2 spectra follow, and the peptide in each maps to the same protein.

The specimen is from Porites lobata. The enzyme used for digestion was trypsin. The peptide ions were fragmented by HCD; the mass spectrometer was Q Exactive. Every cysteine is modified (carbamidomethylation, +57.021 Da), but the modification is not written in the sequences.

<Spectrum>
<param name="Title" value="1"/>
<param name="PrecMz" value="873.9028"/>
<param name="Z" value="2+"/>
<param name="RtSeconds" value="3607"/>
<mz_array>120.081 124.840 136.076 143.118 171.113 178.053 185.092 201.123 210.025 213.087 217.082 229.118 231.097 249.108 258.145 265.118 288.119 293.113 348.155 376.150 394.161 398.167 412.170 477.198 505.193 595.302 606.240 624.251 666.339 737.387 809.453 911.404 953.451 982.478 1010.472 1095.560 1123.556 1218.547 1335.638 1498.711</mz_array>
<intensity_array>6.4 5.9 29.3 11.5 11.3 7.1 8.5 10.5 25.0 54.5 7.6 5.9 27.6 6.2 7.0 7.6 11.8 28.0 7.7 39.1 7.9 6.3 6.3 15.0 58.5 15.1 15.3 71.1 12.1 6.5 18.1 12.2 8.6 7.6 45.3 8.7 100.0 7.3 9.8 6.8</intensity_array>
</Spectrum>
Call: GLSEAAGMGHVIPDYET
Estimated confidence: 99%
Peak annotations: 136.076 -> immonium Y | 143.118 -> a2 | 171.113 -> b2 | 185.092 -> int(PD-CO) | 201.123 -> int(LS) | 213.087 -> int(PD) | 217.082 -> int(SE) | 231.097 -> y2-H2O | 249.108 -> y2 | 258.145 -> b3 | 265.118 -> int(YE-CO) | 288.119 -> int(SEA) | 293.113 -> int(YE) | 376.150 -> int(PDY) | 394.161 -> y3-H2O | 412.170 -> y3 | 505.193 -> int(PDYE) | 606.240 -> y5-H2O | 624.251 -> y5 | 911.404 -> b10 | 982.478 -> a11 | 1010.472 -> b11 | 1095.560 -> a12 | 1123.556 -> b12 | 1218.547 -> y11 | 1335.638 -> b14 | 1498.711 -> b15

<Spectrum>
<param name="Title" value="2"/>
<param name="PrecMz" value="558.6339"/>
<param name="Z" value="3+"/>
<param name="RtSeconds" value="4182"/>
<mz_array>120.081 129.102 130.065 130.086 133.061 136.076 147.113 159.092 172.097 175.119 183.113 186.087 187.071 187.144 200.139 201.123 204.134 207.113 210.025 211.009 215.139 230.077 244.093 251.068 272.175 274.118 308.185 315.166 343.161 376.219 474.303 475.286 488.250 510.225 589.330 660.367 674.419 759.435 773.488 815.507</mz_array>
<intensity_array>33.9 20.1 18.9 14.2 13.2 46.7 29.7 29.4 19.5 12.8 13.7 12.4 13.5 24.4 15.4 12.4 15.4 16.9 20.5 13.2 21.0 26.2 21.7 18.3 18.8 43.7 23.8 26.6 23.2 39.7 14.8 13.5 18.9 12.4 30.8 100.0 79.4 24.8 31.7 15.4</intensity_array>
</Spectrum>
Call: ITSWLADQVANVTQK
Estimated confidence: 99%
Peak annotations: 129.102 -> y1-H2O | 130.086 -> y1-NH3 | 147.113 -> y1 | 159.092 -> immonium W | 187.144 -> a2 | 215.139 -> b2 | 315.166 -> int(NVT) | 343.161 -> int(DQV) | 376.219 -> y3 | 475.286 -> y4 | 488.250 -> b4 | 589.330 -> y5 | 660.367 -> y6 | 759.435 -> y7

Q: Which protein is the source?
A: Uncharacterized protein (PLOB_00034785, A0ABN8P1V8).